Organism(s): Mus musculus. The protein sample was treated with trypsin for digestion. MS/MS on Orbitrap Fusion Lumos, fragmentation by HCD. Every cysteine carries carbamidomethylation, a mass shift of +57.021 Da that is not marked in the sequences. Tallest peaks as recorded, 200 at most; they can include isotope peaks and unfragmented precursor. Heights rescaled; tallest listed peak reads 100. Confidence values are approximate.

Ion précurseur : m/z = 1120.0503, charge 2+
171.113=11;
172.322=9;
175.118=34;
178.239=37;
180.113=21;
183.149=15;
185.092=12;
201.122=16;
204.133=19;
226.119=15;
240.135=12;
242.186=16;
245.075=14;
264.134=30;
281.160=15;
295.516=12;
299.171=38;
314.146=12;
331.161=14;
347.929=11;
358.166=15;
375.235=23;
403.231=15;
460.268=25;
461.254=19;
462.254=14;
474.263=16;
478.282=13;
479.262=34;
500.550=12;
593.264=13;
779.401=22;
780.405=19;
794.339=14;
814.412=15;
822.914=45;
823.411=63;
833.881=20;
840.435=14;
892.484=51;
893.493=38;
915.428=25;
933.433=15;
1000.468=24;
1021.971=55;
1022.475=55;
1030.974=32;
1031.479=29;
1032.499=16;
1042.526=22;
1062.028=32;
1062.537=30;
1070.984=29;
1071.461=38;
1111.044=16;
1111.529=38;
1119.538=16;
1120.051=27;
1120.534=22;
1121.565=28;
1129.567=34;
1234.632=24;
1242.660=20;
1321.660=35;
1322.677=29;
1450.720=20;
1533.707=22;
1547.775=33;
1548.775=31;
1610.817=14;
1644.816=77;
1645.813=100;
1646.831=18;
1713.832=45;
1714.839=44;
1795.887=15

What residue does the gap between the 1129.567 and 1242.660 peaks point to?
The spacing of 113.093 matches leucine or isoleucine (L/I), whose residue mass is 113.084.

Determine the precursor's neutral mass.
The expression (m/z − 1.00728) × 2 evaluates to 2238.086 Da.

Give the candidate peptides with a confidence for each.
KSDIYVCMISFAHNVAAQGK - 99%

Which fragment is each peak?
y2: 204.133
b3: 331.161
y4: 403.231
y5: 474.263
b14^2+: 833.881
y10: 1042.526
precursor-H2O^2+: 1111.044
precursor-NH3^2+: 1111.529
precursor^2+: 1120.051
y11: 1129.567
y12: 1242.660
y14: 1533.707
y16: 1795.887